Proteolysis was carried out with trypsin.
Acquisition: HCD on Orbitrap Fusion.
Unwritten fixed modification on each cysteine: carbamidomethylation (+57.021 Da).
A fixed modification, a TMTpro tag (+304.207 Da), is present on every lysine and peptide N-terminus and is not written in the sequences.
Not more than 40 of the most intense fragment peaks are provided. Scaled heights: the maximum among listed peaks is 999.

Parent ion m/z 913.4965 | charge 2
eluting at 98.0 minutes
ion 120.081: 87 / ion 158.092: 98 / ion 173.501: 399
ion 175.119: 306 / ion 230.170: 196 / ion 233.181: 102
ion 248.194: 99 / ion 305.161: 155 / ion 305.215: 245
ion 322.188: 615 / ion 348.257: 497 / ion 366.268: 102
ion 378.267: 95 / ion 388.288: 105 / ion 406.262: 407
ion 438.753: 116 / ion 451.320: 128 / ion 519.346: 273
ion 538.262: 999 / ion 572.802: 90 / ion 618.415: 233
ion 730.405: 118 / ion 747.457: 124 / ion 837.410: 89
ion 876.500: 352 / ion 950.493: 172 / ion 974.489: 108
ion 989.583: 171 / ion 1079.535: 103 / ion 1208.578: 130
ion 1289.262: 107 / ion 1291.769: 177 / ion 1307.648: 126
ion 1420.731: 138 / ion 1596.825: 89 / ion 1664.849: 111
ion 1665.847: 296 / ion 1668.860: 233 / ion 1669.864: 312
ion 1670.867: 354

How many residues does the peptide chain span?
Peptide length = 13 residues.

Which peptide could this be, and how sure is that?
TIVEELLADSEFR 0.99

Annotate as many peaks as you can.
* 175.119 = y1
* 322.188 = y2
* 538.262 = y4
* 837.410 = y7
* 950.493 = y8
* 1079.535 = y9
* 1208.578 = y10
* 1307.648 = y11
* 1420.731 = y12
* 406.262 = b1
* 519.346 = b2
* 618.415 = b3
* 747.457 = b4
* 876.500 = b5
* 989.583 = b6
* 158.092 = y1-NH3
* 305.161 = y2-NH3
* 378.267 = a1
* 120.081 = F immonium
* 305.215 = intact tag